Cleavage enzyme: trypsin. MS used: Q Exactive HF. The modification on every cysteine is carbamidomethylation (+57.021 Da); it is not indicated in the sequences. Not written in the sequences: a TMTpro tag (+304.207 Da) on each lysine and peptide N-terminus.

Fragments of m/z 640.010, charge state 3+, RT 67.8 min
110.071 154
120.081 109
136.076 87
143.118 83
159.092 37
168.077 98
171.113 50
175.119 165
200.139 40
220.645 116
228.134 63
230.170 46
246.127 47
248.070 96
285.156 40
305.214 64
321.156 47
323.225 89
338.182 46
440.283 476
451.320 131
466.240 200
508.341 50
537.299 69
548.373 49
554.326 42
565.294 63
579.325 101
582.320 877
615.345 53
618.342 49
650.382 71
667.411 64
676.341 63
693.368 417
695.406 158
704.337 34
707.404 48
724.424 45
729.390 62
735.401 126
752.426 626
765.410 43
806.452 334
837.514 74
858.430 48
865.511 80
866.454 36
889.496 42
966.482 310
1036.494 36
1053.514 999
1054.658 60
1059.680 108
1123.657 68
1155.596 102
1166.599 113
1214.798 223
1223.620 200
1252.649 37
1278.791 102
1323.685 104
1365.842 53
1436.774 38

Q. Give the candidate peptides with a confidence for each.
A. YNLGISCINLGAYR
Match probability: 0.99

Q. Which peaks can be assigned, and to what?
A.
mz,ion
136.076,Imm-Y
143.118,internal LG-CO
171.113,internal LG
175.119,y1
200.139,internal NL-CO
228.134,internal NL
248.070,internal SC
285.156,internal NLG
305.214,cleaved tag
321.156,y2-NH3
338.182,y2
440.283,a1
466.240,y4
554.326,a2
565.294,b2-NH3
579.325,y5
582.320,b2
667.411,a3
676.341,y6-NH3
693.368,y6
695.406,b3
735.401,b4-NH3
752.426,b4
806.452,y7
837.514,a5
865.511,b5
966.482,y8
1036.494,y9-NH3
1053.514,y9
1166.599,y10
1223.620,y11

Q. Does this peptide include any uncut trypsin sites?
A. None were missed.

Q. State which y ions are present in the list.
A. y1, y2, y4, y5, y6, y7, y8, y9, y10 and y11.